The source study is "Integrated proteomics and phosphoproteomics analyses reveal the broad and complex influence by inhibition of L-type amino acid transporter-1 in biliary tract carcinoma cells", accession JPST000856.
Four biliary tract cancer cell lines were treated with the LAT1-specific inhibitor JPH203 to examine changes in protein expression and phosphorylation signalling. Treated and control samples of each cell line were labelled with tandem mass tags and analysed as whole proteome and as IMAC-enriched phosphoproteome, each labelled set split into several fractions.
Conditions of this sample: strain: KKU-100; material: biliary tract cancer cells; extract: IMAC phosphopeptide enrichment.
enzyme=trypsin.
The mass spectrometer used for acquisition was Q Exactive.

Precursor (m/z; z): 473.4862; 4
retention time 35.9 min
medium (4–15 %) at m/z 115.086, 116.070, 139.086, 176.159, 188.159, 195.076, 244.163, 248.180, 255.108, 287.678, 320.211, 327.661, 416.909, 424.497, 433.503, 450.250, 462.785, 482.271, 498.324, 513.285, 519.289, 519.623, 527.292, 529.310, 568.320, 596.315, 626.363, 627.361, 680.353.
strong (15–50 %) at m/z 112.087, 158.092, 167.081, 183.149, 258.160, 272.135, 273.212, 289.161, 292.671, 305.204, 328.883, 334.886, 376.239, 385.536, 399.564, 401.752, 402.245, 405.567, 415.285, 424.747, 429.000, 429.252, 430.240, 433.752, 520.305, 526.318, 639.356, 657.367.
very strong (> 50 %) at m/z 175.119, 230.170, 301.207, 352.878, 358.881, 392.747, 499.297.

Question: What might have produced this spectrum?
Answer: (tmt)-ERS(ph)K(tmt)DAS(ph)PINR (99%)

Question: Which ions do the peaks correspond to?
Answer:
- Imm-R-17, 112.087
- y1-17, 158.092
- y1, 175.119
- intact tag, 230.170
- b2^2, 258.160
- y2-17, 272.135
- y2, 289.161
- b3-98^2, 292.671
- b5^3, 385.536
- y3, 402.245
- y4-17, 482.271
- y4, 499.297
- y5-98, 568.320
- y6-98, 639.356

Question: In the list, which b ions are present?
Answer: b2 and b5.

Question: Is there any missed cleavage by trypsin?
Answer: 2 skipped, after R2 and K4.